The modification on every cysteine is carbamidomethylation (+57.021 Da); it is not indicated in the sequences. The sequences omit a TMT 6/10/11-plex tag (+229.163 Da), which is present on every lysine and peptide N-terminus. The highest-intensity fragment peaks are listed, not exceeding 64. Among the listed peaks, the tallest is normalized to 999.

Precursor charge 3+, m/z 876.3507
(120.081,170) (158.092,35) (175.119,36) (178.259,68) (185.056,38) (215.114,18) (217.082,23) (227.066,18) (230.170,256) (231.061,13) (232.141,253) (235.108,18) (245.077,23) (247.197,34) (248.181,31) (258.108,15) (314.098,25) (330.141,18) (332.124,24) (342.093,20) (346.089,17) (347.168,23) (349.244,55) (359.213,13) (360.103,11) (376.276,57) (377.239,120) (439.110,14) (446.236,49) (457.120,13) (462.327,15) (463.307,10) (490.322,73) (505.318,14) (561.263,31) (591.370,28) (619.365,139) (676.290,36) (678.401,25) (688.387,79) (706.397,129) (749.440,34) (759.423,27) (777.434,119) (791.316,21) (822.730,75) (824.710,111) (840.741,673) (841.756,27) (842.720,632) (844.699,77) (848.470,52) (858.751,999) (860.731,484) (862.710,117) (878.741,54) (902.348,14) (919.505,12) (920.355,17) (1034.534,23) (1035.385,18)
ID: FLESAAADFS(+79.97)DEDEDDDVDGR (probable)
Molecular formula: C103[13C]4H157N25[15N]O49P
Calculated mass: 2626.0435 Da
Precursor error: -5.0 ppm
Protein: Striatin (STRN, O43815)
Taxon: Homo sapiens
Measured neutral mass: 2626.030 Da
Order not fixed by the main ion series: F9-E12
Peak annotations:
- cleaved tag, 230.170
- y2, 232.141
- immonium F, 120.081
- b3, 619.365
- b4, 706.397
- b1, 377.239
- b5, 777.434
- b4-H2O, 688.387
- b2, 490.322
- a1, 349.244
- b6, 848.470
- y4, 446.236
- y6, 676.290
- y1, 175.119
- y1-NH3, 158.092
- a5, 749.440
- y5, 561.263
- a3, 591.370
- b5-H2O, 759.423
- a4, 678.401
- b8, 1034.534
- y3, 347.168
- y7, 791.316
- internal-DED-H2O, 342.093
- y2-NH3, 215.114
- y9, 1035.385
- y3-NH3, 330.141
- internal-DDD, 346.089
- y8, 920.355
- internal-AAD, 258.108
- a2, 462.327
- y8-H2O, 902.348
- b7, 919.505
- internal-DED, 360.103

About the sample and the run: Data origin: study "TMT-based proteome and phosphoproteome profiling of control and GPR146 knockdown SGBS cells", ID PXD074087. Organism(s): Homo sapiens. Recorded for this sample: strain: SGBS; material: preadipocyte cells; extract: TiO2-enriched phosphopeptides; multiplexed conditions: control and GPR146 knockdown, 3 replicates each. The proteins had been digested by trypsin. Instrument: Orbitrap Fusion Lumos (fragmentation by HCD).